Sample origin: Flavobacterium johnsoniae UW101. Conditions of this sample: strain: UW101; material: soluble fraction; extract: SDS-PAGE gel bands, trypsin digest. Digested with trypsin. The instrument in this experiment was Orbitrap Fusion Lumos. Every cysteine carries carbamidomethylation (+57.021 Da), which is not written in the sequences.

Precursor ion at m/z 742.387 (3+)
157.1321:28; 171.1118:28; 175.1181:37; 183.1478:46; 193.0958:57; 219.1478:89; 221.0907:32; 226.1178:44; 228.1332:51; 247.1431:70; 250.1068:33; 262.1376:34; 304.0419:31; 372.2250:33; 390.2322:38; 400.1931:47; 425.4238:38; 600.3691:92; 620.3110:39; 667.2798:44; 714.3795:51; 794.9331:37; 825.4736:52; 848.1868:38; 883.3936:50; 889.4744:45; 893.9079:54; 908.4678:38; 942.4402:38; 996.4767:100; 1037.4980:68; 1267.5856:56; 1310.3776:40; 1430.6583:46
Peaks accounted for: b9 at 996.48, y5 at 600.37, a2 at 193.10, y8-CH4SO at 825.47, b8 at 883.39, y8 at 889.47, y3 at 390.23, y2 at 262.14, y3-H2O at 372.23, b2 at 221.09
Proposed peptides:
* GYAQKGDYLINLAAM(ox)PIKDK (0.90)
Elemental formula: C100H161N25O30S | Calculated monoisotopic mass: 2224.1562 Da | Backbone bonds with an ion: 7 of 19 | Organism: Flavobacterium johnsoniae | Order taken from the database: G1-Y2, A3-Y8, I10-L12, A13-M15, P16-I17, D19-K20